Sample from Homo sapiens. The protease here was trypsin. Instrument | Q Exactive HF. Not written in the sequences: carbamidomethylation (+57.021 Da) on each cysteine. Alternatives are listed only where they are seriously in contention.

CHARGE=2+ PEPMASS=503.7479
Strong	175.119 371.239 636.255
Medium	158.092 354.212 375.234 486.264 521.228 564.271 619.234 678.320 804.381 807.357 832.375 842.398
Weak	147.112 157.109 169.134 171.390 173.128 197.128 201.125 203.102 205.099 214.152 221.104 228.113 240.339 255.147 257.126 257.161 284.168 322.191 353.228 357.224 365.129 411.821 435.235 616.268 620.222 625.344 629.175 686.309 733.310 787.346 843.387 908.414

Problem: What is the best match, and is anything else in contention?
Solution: FGCRDPVR (confidence 0.99)

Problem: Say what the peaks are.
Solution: y1 (175.119), y3 (371.239), y4 (486.264), b2 (205.099), b3 (365.129), b4 (521.228), b5 (636.255), b6 (733.310), b7 (832.375), y1-18 (157.109), y1-17 (158.092), y2-17 (257.161), y3-18 (353.228), y3-17 (354.212), y5-17 (625.344), y7-17 (842.398), b5-17 (619.234), a7 (804.381), internal PV-28 (169.134), internal PV (197.128)

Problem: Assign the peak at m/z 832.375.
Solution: m/z 832.375 is identified as b7, representing the first 7 residues (FGCRDPV), charge 1+.

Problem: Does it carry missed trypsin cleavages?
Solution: 1, C-terminal to R4.

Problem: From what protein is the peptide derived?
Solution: Glycogen phosphorylase, brain form (PYGB, P11216), residues 317 to 324 (other genes whose proteins hold it: 2).